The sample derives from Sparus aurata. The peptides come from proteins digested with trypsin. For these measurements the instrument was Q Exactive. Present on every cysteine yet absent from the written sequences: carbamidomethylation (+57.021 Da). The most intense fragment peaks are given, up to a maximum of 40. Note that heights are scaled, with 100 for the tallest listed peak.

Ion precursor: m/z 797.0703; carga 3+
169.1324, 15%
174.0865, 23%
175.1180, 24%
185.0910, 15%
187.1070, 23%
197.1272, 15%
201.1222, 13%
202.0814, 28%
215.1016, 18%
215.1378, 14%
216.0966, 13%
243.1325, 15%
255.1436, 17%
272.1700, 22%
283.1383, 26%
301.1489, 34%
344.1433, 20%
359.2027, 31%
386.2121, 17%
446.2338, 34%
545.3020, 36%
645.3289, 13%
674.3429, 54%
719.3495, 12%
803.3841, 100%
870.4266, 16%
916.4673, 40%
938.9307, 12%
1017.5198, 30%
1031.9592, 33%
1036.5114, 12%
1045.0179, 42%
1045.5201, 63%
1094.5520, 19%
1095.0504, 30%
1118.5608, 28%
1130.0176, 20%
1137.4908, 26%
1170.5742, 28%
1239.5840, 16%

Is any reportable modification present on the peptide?
The answer is no.

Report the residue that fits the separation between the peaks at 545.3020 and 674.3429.
The separation is 129.0409, consistent with glutamate (E) at residue mass 129.0426.

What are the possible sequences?
#1 NSVTSRPLEGETTTLEEVSSPR	0.99

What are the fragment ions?
* 803.3841 = y7
* 1045.5201 = y19++ M+1
* 674.3429 = y6
* 1045.0179 = y19++
* 916.4673 = y8
* 545.3020 = y5
* 446.2338 = y4
* 301.1489 = b3
* 359.2027 = y3
* 1017.5198 = y9
* 1095.0504 = y20++ M+1
* 1118.5608 = y10
* 1170.5742 = b11
* 202.0814 = b2
* 283.1383 = b3-H2O
* 175.1180 = y1
* 174.0865 = a2
* 187.1070 = internal-SV
* 272.1700 = y2
* 1094.5520 = y20++
* 255.1436 = y2-NH3
* 185.0910 = internal-SP
* 243.1325 = internal-LE
* 197.1272 = internal-TL-H2O
* 215.1378 = internal-TL
* 645.3289 = b6
* 201.1222 = internal-VT
* 1036.5114 = y19-NH3++

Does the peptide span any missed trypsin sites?
Missed sites: 0.

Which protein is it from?
Fibronectin (FN1, A0A671XRQ1), residues 1865 to 1886.

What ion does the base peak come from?
Assignment for m/z 803.3841: y7, i.e. the last 7 residues (EEVSSPR), charge 1+.